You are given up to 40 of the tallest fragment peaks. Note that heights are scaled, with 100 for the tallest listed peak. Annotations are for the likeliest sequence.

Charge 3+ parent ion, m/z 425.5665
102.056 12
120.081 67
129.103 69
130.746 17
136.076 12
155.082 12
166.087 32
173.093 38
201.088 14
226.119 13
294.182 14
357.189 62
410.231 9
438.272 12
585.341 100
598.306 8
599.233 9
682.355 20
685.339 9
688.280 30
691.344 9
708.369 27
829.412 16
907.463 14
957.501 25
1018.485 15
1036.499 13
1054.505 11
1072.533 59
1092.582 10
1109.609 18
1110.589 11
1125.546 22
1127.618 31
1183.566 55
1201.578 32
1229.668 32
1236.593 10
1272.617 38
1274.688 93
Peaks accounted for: 102.056 Imm-E; 120.081 Imm-F; 166.087 y1; 357.189 b3; 682.355 b6; 691.344 y6-NH3; 708.369 y6; 1092.582 b10-NH3; 1109.609 b10; 1274.688 prec
Rank 1: REAPIDKKGNF, fairly high
Modifications: none; Molecular formula: C56H91N17O17; Precursor mass error: -0.2 ppm; Order not fixed by the main ion series: R1-A3, P4-I5, K7-N10

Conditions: Sample origin: Homo sapiens. Sample conditions: material: xenograft tumor from NSG mouse; clinical group: acute myeloid leukemia; extract: MHC class I peptides. Data were acquired on peptides that had not been treated with a protease. Instrument: Q Exactive HF.